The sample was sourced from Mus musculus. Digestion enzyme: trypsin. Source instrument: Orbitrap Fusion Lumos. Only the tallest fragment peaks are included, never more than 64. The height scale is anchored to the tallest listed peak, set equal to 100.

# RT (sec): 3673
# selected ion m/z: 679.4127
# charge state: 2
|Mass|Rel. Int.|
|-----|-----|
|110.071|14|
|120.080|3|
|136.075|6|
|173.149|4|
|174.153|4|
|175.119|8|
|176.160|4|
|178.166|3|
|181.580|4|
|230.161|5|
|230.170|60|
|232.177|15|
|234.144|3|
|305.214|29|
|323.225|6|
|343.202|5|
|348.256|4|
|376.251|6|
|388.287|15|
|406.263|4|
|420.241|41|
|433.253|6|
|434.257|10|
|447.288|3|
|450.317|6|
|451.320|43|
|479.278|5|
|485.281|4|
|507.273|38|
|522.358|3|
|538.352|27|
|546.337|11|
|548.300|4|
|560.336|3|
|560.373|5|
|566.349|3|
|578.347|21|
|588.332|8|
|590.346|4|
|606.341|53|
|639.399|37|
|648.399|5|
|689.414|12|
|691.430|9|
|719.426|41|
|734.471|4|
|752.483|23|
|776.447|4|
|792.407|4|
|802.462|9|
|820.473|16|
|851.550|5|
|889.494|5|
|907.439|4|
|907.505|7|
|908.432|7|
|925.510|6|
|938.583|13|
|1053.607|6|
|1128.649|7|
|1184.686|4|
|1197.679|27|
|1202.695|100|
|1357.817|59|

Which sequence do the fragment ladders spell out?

The neutral mass is 1356.811 Da for the 2+ precursor at m/z 679.4127.

For the y series, read from the C-terminus and start from water plus a proton (19.018):
y1 451.320: +432.302 = K(+304.21)
y2 538.352: +87.032 = S
y3 639.399: +101.047 = T
y4 752.483: +113.084 = L/I
y5 851.550: +99.067 = V
y6 938.583: +87.033 = S
Intact peptide (MH+) less the final y ion: 419.24 = D with the terminal +304.21

b ladder (N-terminus first), start = proton (1.007):
b1 420.241: +419.234 = D with the terminal +304.21
b2 507.273: +87.032 = S
b3 606.341: +99.068 = V
b4 719.426: +113.085 = L/I
b5 820.473: +101.047 = T
b6 907.505: +87.032 = S
Interval from the last b ion to the full peptide (MH+ less H2O): 432.30 = K(+304.21)

The match is [TMTpro]-DSVLTSK[TMTpro] (calculated mass 1356.811 Da). Telling L from I takes more than these masses.

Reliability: 99%
Peaks accounted for:
305.214	whole tag
420.241	b1
451.320	y1
479.278	a2
507.273	b2
538.352	y2
578.347	a3
588.332	b3-H2O
606.341	b3
639.399	y3
691.430	a4
719.426	b4
734.471	y4-H2O
752.483	y4
802.462	b5-H2O
820.473	b5
851.550	y5
889.494	b6-H2O
907.505	b6
938.583	y6
1357.817	precursor